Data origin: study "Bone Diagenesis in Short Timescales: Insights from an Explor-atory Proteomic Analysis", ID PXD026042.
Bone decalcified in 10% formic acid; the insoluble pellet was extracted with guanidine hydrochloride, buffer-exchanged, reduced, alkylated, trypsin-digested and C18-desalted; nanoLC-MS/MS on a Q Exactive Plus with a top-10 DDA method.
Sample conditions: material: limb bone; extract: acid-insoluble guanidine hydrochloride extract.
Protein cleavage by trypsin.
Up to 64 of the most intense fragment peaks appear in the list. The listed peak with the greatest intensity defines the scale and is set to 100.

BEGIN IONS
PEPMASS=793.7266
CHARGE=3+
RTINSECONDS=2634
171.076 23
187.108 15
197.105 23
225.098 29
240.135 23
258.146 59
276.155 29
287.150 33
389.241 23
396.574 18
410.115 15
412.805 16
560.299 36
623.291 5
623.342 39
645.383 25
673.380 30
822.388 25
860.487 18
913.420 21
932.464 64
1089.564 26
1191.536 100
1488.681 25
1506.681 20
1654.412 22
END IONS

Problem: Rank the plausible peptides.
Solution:
  FRQQLGSDSGDVESHLSFLEK | 99%

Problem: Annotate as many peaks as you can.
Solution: 276.155 y2; 389.241 y3; 623.342 y5; 1089.564 y9; 560.299 b4; 673.380 b5; 932.464 b8; 1191.536 b11; 1506.681 b14; 822.388 b15^2; 258.146 y2-H2O; 287.150 b2-NH3; 1488.681 b14-H2O; 913.420 b17-H2O^2; 645.383 a5; 197.105 internal SH-CO; 225.098 internal SH

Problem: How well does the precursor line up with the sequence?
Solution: A theoretical m/z of 793.7240 puts the error at +3.2 ppm.

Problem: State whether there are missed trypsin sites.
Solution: Missed after R2; count 1.

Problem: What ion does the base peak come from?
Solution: m/z 1191.536 corresponds to b11, i.e. the first 11 residues (FRQQLGSDSGD), charge 1+.